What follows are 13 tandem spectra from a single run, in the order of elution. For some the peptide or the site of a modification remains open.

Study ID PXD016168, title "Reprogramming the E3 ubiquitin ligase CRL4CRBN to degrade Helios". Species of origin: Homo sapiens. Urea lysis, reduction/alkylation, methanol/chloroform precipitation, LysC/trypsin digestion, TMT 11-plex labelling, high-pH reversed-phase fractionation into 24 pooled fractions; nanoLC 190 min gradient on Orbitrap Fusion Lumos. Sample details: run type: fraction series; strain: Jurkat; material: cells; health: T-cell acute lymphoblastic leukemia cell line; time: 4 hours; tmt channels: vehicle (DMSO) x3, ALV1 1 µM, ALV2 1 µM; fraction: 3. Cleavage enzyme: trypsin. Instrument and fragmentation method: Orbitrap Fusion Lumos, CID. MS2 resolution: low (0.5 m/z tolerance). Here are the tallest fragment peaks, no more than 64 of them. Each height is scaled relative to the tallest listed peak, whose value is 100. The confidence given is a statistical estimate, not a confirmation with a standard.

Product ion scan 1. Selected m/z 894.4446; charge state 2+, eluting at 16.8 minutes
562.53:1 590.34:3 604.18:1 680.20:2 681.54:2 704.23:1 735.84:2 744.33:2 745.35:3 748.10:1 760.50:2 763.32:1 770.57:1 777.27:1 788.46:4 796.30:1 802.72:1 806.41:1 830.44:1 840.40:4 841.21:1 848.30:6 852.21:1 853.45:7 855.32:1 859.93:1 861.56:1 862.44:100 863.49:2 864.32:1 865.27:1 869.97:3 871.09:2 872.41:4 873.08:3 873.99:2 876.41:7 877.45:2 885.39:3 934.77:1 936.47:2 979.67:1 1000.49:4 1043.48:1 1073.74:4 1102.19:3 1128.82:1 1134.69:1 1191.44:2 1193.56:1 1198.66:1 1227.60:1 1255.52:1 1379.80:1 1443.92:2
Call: (tmt)-DTSGPTPGTPSPAM(ox)AR, 0.90
Fragment assignments: y7 745.35, y10 1000.49, b4 590.34, b6 788.46

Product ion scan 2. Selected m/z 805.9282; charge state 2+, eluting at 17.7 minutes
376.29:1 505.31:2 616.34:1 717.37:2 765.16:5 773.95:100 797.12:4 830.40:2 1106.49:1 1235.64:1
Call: (tmt)-SNGQTIM(ox)EEK(tmt), 0.90
Fragment assignments: y1 376.29, y2 505.31, b5 717.37, b6 830.40, b8 1106.49, b9 1235.64, prec-H2O^2+ 797.12

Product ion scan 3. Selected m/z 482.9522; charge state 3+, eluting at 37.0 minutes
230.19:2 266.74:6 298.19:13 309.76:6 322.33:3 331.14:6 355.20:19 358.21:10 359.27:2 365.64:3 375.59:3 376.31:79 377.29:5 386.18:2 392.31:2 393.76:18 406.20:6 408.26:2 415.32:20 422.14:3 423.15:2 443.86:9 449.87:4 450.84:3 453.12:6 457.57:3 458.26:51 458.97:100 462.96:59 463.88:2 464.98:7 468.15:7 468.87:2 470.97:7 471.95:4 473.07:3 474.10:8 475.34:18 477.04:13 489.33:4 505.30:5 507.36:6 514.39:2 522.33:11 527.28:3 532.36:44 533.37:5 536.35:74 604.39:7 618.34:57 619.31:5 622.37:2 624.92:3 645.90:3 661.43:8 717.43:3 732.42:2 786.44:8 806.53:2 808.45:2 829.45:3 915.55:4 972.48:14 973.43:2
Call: (tmt)-QM(ox)LPAEGVK(tmt), 0.99
Fragment assignments: y1 376.31, y2 475.34, y3 532.36, y4 661.43, y5 732.42, y6 829.45, y6^2+ 415.32, b2 505.30, b3 618.34, b5 786.44, b5^2+ 393.76, b6 915.55, b6^2+ 458.26, b7 972.48, b8^2+ 536.35, y3-H2O 514.39, y7-H2O^2+ 462.96, b1 or b4^2+ 358.21, prec-H2O^3+ 477.04, y1 iso1 377.29, y3 iso1 533.37, b3 iso1 619.31, b7 iso1 973.43

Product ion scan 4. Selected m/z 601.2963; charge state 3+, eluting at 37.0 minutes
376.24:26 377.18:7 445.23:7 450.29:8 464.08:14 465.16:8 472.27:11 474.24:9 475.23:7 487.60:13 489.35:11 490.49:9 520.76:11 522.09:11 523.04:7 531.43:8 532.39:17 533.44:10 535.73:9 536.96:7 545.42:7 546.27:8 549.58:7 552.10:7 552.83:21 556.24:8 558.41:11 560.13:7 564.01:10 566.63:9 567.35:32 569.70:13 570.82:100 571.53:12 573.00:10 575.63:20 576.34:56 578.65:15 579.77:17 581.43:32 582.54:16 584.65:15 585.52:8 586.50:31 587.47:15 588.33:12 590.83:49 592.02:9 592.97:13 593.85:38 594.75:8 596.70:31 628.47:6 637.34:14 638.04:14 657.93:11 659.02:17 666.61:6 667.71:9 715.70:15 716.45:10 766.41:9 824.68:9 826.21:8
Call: no peptide assigned

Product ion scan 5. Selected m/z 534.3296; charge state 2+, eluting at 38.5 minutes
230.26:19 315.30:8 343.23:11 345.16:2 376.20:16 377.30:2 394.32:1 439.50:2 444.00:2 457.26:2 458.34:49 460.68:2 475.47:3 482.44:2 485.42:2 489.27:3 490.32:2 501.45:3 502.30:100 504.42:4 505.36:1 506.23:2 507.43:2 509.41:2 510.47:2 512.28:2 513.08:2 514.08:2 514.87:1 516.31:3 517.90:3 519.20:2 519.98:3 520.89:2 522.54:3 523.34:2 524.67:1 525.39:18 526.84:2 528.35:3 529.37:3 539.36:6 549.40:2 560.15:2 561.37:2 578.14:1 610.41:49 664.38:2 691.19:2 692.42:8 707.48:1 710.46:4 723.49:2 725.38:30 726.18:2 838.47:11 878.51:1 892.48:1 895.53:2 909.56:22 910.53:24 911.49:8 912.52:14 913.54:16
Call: no reliable match

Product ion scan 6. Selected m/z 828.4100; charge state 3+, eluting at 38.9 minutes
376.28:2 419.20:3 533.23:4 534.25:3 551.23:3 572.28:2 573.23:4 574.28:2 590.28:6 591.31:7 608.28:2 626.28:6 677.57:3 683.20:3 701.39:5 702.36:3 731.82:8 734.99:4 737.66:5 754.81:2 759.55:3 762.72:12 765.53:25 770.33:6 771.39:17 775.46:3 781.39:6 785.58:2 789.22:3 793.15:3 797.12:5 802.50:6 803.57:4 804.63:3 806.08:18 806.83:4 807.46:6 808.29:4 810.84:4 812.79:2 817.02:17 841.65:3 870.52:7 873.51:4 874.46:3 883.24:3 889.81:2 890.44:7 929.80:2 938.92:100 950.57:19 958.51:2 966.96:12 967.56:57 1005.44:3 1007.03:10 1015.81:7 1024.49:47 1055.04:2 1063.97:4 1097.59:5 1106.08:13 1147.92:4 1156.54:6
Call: none found

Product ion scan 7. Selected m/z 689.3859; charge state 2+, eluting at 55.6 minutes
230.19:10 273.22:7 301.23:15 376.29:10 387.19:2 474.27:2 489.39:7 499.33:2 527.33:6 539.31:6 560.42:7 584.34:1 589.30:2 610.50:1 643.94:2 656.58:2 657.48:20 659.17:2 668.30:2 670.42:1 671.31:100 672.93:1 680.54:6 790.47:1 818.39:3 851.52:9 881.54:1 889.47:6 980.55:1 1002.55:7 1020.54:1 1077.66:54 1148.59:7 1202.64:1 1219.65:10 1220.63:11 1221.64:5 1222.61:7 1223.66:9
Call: (tmt)-APEC(cam)MALK(tmt), 0.99
Fragment assignments: y1 376.29, y2 489.39, y3 560.42, y5 851.52, y7 1077.66, y7^2+ 539.31, b1 301.23, b3 527.33, b5 818.39, b6 889.47, b7 1002.55, a1 273.22, a3 499.33, prec-H2O^2+ 680.54

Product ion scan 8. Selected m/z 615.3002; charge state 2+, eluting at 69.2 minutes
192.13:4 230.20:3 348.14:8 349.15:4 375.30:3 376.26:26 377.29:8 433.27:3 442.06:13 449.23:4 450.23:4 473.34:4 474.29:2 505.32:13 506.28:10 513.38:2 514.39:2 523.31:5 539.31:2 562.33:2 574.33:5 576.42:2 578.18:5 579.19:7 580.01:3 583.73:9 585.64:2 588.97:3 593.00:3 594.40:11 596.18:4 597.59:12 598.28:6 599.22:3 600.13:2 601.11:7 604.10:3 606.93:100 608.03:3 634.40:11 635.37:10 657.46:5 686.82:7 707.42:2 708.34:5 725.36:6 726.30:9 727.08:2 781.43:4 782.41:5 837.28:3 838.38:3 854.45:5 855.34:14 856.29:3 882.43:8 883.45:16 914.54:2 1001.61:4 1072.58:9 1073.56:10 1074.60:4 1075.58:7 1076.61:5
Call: no peptide assigned

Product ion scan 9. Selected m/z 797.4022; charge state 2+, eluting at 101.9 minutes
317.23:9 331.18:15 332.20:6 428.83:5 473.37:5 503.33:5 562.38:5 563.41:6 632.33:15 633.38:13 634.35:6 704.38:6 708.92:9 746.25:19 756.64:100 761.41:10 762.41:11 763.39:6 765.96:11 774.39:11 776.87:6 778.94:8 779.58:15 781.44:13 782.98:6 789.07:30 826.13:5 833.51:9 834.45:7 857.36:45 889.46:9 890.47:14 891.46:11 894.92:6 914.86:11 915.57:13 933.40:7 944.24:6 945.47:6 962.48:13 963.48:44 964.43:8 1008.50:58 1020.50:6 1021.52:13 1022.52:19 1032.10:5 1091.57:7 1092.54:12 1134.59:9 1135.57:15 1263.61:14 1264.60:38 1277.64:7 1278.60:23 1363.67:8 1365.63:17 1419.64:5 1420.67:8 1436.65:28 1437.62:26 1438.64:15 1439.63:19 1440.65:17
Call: unidentified

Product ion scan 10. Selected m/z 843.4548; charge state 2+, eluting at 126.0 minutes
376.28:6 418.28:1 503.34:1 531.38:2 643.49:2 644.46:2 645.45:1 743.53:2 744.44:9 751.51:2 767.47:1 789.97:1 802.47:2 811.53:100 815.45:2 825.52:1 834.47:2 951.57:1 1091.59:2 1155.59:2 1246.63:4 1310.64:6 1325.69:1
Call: (tmt)-MGIGM(ox)AEFLDK(tmt), 0.90
Fragment assignments: y1 376.28, y4 751.51, b2 418.28, b3 531.38, b10 1310.64, a3 503.34, prec-H2O^2+ 834.47

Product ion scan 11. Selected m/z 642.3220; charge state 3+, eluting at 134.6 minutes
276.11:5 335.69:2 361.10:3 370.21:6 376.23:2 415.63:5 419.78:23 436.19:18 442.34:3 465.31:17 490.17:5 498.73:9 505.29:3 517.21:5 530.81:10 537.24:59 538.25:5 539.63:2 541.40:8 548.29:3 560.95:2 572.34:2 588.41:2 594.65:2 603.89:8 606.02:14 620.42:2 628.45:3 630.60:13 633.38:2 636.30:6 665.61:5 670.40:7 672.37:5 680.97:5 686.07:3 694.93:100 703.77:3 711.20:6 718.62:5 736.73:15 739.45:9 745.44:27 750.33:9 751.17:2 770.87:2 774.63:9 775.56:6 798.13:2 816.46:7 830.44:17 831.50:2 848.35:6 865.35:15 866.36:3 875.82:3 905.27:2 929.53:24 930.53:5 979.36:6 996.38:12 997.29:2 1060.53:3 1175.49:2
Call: (tmt)-EC(cam)QAFMAHTM(ox)PK(tmt), 0.50
Fragment assignments: y1 376.23, y3 620.42, y6 929.53, y6^2+ 465.31, y7 1060.53, y7^2+ 530.81, y10^2+ 703.77, b5 865.35, b6 996.38, b6^2+ 498.73, y10-H2O^2+ 694.93, b5-NH3 848.35, b5 iso1 866.36, y6 iso1 930.53, b6 iso1 997.29

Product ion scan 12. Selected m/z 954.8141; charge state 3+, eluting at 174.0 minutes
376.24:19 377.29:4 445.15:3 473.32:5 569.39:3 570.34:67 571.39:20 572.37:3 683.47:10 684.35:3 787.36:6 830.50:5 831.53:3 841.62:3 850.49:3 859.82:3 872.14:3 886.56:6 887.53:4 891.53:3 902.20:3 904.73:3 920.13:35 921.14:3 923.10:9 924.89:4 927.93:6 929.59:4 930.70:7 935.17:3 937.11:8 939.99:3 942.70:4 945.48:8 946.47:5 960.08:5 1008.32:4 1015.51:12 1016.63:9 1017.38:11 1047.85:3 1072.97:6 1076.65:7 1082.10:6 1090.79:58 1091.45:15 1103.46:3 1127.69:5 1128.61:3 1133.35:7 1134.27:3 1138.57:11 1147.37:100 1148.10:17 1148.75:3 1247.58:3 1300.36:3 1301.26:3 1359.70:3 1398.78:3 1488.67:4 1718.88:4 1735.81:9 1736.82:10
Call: no confident match

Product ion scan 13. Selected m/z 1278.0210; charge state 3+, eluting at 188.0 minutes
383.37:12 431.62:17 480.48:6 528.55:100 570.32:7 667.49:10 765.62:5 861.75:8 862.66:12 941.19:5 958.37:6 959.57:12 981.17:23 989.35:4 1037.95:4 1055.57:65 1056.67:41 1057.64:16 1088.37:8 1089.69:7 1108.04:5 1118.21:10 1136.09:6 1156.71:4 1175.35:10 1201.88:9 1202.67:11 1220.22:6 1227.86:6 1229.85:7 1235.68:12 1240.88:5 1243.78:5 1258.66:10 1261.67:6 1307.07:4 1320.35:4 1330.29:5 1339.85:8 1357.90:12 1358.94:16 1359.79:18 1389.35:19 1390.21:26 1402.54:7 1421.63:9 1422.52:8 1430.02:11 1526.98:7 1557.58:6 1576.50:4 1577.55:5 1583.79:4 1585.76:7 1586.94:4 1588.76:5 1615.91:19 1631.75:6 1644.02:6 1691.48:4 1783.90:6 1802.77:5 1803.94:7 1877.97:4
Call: (tmt)-IMTTLSVLLGVDLGSMDEEEEIATPPPPPPPK(tmt), 0.90
Fragment assignments: y3 570.32, y4 667.49, y6 861.75, y6^2+ 431.62, y8 1055.57, y8^2+ 528.55, y9 1156.71, y10 1227.86, b9 1201.88, b10 1258.66, b11 1357.90, b24^2+ 1389.35, b10-H2O 1240.88, b11-H2O 1339.85, y8 iso1 1056.67